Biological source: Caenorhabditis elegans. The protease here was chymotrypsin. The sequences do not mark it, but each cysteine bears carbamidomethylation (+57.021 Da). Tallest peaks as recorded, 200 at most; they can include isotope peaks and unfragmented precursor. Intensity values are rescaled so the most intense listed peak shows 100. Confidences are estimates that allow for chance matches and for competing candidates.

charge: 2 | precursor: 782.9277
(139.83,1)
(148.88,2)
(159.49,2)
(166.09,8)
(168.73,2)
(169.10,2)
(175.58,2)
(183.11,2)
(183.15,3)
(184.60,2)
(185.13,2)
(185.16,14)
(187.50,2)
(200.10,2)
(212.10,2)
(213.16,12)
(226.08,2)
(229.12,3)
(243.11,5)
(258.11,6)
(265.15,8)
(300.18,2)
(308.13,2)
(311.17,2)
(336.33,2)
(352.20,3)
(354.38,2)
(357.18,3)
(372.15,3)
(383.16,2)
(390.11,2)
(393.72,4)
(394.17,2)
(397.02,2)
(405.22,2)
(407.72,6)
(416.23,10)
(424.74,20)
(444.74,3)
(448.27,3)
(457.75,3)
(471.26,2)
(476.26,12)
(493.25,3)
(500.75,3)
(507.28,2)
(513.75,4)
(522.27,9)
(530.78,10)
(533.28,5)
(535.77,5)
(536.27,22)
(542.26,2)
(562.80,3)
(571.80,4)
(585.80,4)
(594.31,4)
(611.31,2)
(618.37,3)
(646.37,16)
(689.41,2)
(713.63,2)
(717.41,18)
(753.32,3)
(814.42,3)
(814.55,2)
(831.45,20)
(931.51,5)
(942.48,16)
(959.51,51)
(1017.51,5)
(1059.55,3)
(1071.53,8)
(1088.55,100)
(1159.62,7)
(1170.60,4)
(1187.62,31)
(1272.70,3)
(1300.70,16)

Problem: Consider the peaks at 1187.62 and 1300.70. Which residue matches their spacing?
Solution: The difference is 113.08, which corresponds to leucine or isoleucine (L/I), residue mass 113.08.

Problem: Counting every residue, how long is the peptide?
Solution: The peptide has 15 residues.

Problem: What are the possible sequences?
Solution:
#1 AGPLHGLANQEVLVF (confidence 99%)

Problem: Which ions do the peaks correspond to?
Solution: 166.09 [y1]; 185.13 [internal LA]; 185.16 [internal VL-CO]; 213.16 [internal VL]; 229.12 [internal EV]; 243.11 [internal NQ]; 258.11 [internal QE]; 265.15 [y2]; 357.18 [internal QEV]; 372.15 [internal NQE]; 405.22 [internal GPLH]; 407.72 [b9-NH3(2+)]; 416.23 [b9(2+)]; 448.27 [a5]; 471.26 [b10-H2O(2+)]; 476.26 [b5]; 533.28 [b6]; 535.77 [b11-H2O(2+)]; 536.27 [b11-NH3(2+)]; 585.80 [b12-NH3(2+)]; 594.31 [b12(2+)]; 618.37 [a7]; 646.37 [b7]; 689.41 [a8]; 717.41 [b8]; 814.42 [b9-NH3]; 831.45 [b9]; 931.51 [a10]; 942.48 [b10-NH3]; 959.51 [b10]; 1071.53 [b11-NH3]; 1088.55 [b11]; 1159.62 [a12]; 1170.60 [b12-NH3]; 1187.62 [b12]; 1272.70 [a13]; 1300.70 [b13]

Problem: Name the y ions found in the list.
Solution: y1 and y2.